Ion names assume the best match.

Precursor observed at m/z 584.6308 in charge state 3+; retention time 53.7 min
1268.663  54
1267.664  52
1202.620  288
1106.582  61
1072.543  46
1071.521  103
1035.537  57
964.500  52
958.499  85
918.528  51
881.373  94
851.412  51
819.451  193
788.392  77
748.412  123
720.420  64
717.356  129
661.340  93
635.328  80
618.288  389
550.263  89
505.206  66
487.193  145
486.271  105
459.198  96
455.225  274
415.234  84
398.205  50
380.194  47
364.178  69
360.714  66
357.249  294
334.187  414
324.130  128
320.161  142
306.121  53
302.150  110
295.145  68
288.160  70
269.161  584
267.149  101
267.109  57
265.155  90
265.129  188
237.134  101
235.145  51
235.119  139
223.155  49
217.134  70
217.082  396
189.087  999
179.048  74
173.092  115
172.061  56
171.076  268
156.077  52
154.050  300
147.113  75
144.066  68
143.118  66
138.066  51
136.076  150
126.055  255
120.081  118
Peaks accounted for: 120.081 (immonium F), 136.076 (immonium Y), 189.087 (a2), 217.082 (b2), 235.119 (internal HP), 237.134 (internal VH), 267.109 (internal EH), 269.161 (y2), 302.150 (internal PFG), 306.121 (internal GEH-H2O), 320.161 (internal VYG), 324.130 (internal GEH), 334.187 (internal PVH), 380.194 (y3-H2O), 398.205 (y3), 415.234 (internal PFGL), 455.225 (y4), 486.271 (internal PFGLA), 487.193 (internal YGEH), 550.263 (b5), 618.288 (y5), 635.328 (internal PVHPFG), 661.340 (y12-H2O 2+), 717.356 (y6), 788.392 (y7), 851.412 (b8), 958.499 (y9), 1202.620 (y11)
ID: SEPVHPFGLAVYGEHI, 0.99
Theoretical neutral mass: 1750.8679 Da; Precursor error: +1.5 ppm; Species: Homo sapiens; Order not fixed by the main ion series: S1-E2, P3-H5, P6-F7, H15-I16

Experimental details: The sample originates from Homo sapiens. The peptide ions were fragmented by HCD.